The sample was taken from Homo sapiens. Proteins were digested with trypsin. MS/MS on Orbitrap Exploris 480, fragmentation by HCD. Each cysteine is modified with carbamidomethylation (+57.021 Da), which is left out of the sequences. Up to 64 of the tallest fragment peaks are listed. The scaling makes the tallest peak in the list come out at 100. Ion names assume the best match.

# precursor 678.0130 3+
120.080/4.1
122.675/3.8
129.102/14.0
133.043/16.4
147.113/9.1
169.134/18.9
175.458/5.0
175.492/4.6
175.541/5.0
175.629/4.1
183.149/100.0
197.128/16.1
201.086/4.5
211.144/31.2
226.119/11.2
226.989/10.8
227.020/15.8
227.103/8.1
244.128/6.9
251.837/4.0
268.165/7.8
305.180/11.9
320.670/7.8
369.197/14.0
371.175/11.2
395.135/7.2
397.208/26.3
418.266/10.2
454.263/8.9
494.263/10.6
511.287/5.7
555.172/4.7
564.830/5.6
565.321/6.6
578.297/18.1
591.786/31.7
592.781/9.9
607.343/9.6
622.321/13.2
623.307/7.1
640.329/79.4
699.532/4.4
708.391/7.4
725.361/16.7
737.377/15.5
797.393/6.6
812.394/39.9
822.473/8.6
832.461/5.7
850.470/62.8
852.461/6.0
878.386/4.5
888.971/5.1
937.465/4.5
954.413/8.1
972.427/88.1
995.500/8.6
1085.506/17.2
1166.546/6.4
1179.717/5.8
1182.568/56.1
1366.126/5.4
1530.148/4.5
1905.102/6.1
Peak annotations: 147.113 y1, 305.180 y3, 418.266 y4, 578.297 y5, 725.361 y6, 812.394 y7, 972.427 y8, 1085.506 y9, 1182.568 y10, 591.786 y10(2+), 244.128 b2, 511.287 b5, 640.329 b6, 320.670 b6(2+), 737.377 b7, 369.197 b7(2+), 850.470 b8, 129.102 y1-18, 954.413 y8-18, 226.119 b2-18, 227.103 b2-17, 494.263 b5-17, 622.321 b6-18, 623.307 b6-17, 832.461 b8-18, 822.473 a8, 169.134 int(PV-28), 183.149 int(PI-28), 197.128 int(PV), 201.086 int(AE), 211.144 int(PI), 268.165 int(PVA), 371.175 int(PIC), 395.135 int(CSF), 397.208 int(PVAE), 555.172 int(CSFC), 607.343 int(PVAEPI), 120.080 Imm-F, 133.043 Imm-C(cam)
Sequence: DKPVAEPIPICSFCLGTK (almost certain, 99%)
Mass error: +0.1 ppm; Intensity explained: 84%; Backbone bonds with an ion: 13 of 17; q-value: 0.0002; Protein's organism: Homo sapiens; Stretches of unproven order: D1-K2, P3-A5, G16-T17